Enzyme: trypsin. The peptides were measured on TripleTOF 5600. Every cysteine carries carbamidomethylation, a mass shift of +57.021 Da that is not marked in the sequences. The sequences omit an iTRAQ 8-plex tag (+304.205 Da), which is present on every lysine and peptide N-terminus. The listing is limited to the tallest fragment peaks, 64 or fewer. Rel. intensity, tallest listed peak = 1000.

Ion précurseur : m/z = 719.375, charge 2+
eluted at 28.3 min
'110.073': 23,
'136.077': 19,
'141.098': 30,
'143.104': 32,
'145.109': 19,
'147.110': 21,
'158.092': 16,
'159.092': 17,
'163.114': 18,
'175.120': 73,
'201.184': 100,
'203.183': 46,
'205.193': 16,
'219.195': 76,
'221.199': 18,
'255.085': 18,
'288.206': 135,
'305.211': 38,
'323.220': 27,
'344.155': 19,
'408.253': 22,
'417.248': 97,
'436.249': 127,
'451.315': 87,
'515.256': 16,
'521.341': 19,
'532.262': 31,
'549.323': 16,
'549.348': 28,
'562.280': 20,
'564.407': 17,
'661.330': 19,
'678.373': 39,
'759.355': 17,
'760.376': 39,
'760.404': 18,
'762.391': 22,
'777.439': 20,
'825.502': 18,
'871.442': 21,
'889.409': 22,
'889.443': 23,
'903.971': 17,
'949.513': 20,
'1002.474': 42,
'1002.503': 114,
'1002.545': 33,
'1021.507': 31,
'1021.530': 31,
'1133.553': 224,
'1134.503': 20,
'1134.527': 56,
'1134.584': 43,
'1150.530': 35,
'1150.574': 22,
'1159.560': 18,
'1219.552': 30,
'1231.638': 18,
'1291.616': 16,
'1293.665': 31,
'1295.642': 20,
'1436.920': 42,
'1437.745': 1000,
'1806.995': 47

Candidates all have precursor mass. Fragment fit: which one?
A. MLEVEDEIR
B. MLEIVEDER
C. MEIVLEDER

Option A: MLEVEDEIR.

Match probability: 99%
Matched peaks:
mz,ion
158.092,y1-NH3
175.120,y1
288.206,y2
305.211,cleaved tag
408.253,a1
417.248,y3
436.249,b1
515.256,y4-NH3
521.341,a2
532.262,y4
549.323,b2
678.373,b3
760.376,y6
777.439,b4
889.443,y7
1002.503,y8
1021.507,b6
1150.574,b7
1437.745,p